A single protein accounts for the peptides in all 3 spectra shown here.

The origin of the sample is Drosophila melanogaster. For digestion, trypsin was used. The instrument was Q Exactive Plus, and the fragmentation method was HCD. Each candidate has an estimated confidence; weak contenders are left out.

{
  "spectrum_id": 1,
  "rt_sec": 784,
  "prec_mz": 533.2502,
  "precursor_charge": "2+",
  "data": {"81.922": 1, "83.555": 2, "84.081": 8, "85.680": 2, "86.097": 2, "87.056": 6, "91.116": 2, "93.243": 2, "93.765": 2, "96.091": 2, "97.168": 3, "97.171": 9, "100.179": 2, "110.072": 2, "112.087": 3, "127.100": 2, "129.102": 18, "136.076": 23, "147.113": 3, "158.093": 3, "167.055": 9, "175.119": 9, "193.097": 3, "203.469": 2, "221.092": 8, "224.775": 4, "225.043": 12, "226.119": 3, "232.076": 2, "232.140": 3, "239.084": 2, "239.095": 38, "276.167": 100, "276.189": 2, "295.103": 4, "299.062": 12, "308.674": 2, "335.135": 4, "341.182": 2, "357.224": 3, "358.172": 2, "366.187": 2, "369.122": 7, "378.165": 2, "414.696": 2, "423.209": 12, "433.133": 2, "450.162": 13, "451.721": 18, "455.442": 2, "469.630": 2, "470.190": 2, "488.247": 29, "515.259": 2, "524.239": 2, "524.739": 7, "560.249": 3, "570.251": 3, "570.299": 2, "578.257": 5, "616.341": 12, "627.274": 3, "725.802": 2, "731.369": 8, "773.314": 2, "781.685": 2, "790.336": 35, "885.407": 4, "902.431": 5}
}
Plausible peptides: {"YGNDKPDTR": 0.99}
Peak labels: {"84.081": "imm(K-17)", "87.056": "imm(N)", "112.087": "imm(R-17)", "136.076": "imm(Y)", "158.093": "y1-17", "175.119": "y1", "193.097": "a2", "221.092": "b2", "276.167": "y2", "308.674": "y5^2", "335.135": "b3", "341.182": "internal DKP", "358.172": "internal NDK", "366.187": "y6^2", "414.696": "y7-17^2", "423.209": "y7^2", "433.133": "b4-17", "450.162": "b4", "451.721": "y8^2", "488.247": "y4", "524.739": "precursor-17^2", "560.249": "b5-18", "578.257": "b5", "616.341": "y5", "731.369": "y6", "773.314": "b7-17", "790.336": "b7", "885.407": "y8-17", "902.431": "y8"}

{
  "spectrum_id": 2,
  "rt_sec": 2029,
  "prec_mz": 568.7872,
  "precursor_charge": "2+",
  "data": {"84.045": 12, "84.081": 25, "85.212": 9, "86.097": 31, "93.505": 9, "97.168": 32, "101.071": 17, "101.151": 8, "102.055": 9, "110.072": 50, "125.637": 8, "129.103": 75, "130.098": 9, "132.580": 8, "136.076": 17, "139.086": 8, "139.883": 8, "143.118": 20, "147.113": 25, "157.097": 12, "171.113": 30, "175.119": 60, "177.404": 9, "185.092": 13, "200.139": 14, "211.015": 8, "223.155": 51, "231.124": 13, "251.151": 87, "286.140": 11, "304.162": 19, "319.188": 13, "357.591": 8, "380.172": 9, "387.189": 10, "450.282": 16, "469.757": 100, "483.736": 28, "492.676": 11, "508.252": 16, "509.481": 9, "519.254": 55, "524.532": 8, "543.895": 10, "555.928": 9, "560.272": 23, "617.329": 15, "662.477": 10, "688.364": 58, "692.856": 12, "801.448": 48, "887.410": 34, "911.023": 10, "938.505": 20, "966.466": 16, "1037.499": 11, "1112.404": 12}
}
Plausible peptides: {"VADTNKFADR": 0.99}
Peak labels: {"84.081": "imm(K-17)", "143.118": "a2", "171.113": "b2", "175.119": "y1", "286.140": "b3", "387.189": "b4", "483.736": "y8^2", "508.252": "y4", "519.254": "y9^2", "560.272": "precursor-17^2", "966.466": "y8", "1037.499": "y9"}
Probably co-isolated: AKHLAALEER (2+), giving b2 200.139, y2 304.162, b4 450.282, y5 617.329, y6 688.364, y7 801.448, y8 938.505

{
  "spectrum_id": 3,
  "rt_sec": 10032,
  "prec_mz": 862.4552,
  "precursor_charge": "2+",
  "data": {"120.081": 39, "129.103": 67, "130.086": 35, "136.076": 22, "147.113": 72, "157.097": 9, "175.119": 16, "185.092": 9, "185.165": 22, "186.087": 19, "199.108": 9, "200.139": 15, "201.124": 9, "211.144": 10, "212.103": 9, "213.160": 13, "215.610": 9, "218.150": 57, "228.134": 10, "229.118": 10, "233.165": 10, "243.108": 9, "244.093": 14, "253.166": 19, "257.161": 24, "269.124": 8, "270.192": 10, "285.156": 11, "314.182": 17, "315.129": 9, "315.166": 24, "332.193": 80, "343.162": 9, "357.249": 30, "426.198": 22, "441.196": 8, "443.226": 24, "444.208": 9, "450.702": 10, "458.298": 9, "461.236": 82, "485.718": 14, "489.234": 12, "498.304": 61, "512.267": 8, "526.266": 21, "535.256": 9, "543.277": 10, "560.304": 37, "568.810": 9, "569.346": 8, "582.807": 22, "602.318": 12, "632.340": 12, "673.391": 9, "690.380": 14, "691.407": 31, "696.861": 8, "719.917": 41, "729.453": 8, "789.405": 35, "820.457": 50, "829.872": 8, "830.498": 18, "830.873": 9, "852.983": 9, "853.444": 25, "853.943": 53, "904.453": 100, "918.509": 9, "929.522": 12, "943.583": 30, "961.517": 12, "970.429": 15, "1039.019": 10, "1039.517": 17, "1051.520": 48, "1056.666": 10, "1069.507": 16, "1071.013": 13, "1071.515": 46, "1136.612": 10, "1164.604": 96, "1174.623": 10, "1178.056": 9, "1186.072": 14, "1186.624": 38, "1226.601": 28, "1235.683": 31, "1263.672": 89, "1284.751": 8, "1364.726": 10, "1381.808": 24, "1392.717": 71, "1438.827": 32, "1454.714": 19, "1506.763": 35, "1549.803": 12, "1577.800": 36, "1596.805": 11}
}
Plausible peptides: {"IRLDYQDFLVENAK": 0.99}
Peak labels: {"120.081": "imm(F)", "129.103": "y1-18", "130.086": "y1-17", "136.076": "imm(Y)", "147.113": "y1", "185.165": "internal LV-28", "186.087": "internal NA", "200.139": "y2-18", "201.124": "y2-17", "213.160": "internal LV", "218.150": "y2", "229.118": "internal LD", "244.093": "internal QD", "253.166": "b2-17", "270.192": "b2", "314.182": "y3-18", "315.129": "internal ENA", "315.166": "y3-17", "332.193": "y3", "343.162": "internal VEN", "443.226": "y4-18", "444.208": "y4-17", "461.236": "y4", "498.304": "b4", "526.266": "b8^2", "543.277": "y5-17", "560.304": "y5", "582.807": "b9^2", "632.340": "b10^2", "673.391": "y6", "696.861": "b11^2", "789.405": "b13^2", "820.457": "y7", "853.444": "precursor-18^2", "853.943": "precursor-17^2", "904.453": "b7", "1051.520": "b8", "1136.612": "a9", "1164.604": "b9", "1226.601": "y10", "1235.683": "a10", "1263.672": "b10", "1364.726": "a11", "1392.717": "b11", "1454.714": "y12", "1506.763": "b12", "1549.803": "a13", "1577.800": "b13"}

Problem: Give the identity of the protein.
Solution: Aspartyl-tRNA synthetase, mitochondrial, isoform D (AspRS-m, M9PDL2).

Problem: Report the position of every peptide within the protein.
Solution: VADTNKFADR (453-462), YGNDKPDTR (740-748), IRLDYQDFLVENAK (862-875).

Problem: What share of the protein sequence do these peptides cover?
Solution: 3% (33 of 1139 residues).